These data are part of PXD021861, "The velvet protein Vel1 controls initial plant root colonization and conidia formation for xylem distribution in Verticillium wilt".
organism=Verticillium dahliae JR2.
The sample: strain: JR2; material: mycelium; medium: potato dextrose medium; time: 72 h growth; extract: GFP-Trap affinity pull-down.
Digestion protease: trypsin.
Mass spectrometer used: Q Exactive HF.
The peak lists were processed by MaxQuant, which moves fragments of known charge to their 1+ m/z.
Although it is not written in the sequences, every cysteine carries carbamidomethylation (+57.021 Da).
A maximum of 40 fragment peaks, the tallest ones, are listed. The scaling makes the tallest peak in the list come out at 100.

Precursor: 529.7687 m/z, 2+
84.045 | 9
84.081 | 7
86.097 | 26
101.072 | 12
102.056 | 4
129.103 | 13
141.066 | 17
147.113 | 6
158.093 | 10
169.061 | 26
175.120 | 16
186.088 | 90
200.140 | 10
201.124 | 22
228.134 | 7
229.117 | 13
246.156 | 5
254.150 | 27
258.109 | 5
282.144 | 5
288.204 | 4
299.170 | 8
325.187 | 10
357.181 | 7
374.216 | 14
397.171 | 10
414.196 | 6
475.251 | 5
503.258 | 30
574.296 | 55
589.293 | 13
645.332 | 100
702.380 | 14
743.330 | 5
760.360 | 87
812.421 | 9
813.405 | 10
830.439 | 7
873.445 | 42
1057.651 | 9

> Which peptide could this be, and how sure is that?
ANLDAAEQAR
Match confidence: probable
Competing matches: nothing close

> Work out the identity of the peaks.
84.045 = imm. E-H2O, 86.097 = imm. L/I, 101.072 = imm. Q, 102.056 = imm. E, 158.093 = a2, 169.061 = b2-NH3, 175.120 = y1, 186.088 = b2, 200.140 = int. NL-CO, 201.124 = int. LD-CO, 228.134 = int. NL, 229.117 = int. LD, 246.156 = y2, 258.109 = int. EQ, 282.144 = b3-NH3, 299.170 = b3, 374.216 = y3, 397.171 = b4-NH3, 414.196 = b4, 503.258 = y4, 574.296 = y5, 645.332 = y6, 743.330 = y7-NH3, 760.360 = y7, 873.445 = y8

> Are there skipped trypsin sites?
Missed sites: 0.

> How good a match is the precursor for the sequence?
The deviation from the calculated m/z of 529.7649 is +7.2 ppm.